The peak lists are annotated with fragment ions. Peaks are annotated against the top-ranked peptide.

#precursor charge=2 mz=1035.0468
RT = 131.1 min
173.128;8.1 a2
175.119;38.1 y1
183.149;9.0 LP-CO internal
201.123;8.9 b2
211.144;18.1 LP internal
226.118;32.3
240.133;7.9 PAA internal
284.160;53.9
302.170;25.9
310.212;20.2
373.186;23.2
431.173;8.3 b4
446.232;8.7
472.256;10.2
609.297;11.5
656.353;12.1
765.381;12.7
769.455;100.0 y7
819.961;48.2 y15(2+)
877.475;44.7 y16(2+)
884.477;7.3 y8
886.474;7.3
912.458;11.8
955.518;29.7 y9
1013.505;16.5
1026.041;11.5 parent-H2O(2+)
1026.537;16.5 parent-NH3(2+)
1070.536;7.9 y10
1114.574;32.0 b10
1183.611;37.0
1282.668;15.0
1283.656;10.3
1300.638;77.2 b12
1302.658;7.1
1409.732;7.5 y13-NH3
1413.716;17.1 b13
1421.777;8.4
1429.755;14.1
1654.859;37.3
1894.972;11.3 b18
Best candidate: SLDDVLSRIDADLPAAIER (0.99)
Molecular formula: C88H149N25O32
Theoretical neutral mass: 2068.0800 Da
Precursor mass error: -0.5 ppm
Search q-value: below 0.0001
Source protein: Peptidase, M20/M25/M40 family (SPO2597, Q5LQ96)
Stretches of unproven order: S1-L2, V5-I9, P14-E18

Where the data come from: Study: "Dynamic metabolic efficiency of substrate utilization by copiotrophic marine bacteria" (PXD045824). Species in the dataset: Alteromonas macleodii and Ruegeria pomeroyi DSS-3. Sample details: strain: DSS-3; material: cells; medium: glucose + acetate. The protease used was trypsin. The experiment used Orbitrap Fusion as its mass spectrometer.